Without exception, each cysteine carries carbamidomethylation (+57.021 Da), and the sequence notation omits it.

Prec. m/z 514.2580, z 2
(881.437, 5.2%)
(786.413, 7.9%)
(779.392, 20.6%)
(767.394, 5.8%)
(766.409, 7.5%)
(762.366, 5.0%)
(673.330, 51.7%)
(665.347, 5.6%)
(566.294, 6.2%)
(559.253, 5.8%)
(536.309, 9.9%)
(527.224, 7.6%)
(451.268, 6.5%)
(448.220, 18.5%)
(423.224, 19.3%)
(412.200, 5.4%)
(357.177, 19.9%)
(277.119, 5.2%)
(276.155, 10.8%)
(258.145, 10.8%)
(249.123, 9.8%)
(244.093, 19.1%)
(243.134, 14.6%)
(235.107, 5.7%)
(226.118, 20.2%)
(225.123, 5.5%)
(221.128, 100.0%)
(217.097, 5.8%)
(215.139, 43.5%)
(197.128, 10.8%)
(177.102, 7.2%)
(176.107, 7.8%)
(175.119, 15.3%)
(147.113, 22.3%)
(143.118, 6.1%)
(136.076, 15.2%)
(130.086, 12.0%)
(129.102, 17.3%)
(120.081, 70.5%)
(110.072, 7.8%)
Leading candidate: TFNELFEK (prob. 0.99)
Modifications: none
Calculated mass: 1026.5022 Da
Precursor mass error: -0.7 ppm
Share of listed intensity explained: 65%
Backbone bonds with an ion: 6 of 7
Precursor neutral mass: 1026.501 Da
Interpreted peaks:
221.128: a2
120.081: F immonium
215.139: internal EL-28
147.113: y1
779.392: y6
357.177: internal NEL
423.224: y3
244.093: internal NE
129.102: y1-18
243.134: internal EL
130.086: y1-17
258.145: y2-18
276.155: y2
536.309: y4
249.123: b2
665.347: y5
225.123: internal EL-18
277.119: internal FE
762.366: y6-17

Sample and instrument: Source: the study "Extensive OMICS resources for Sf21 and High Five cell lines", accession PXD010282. Species listed for the study: Spodoptera frugiperda and Trichoplusia ni. The sample: strain: Sf21; material: cells; extract: tryptic peptides, high pH reversed-phase prefractionated; method: MaxQuant Andromeda peak list, HCD FTMS. Digest: trypsin. Fragment peaks have been charge-reduced to 1+ wherever their charge could be determined.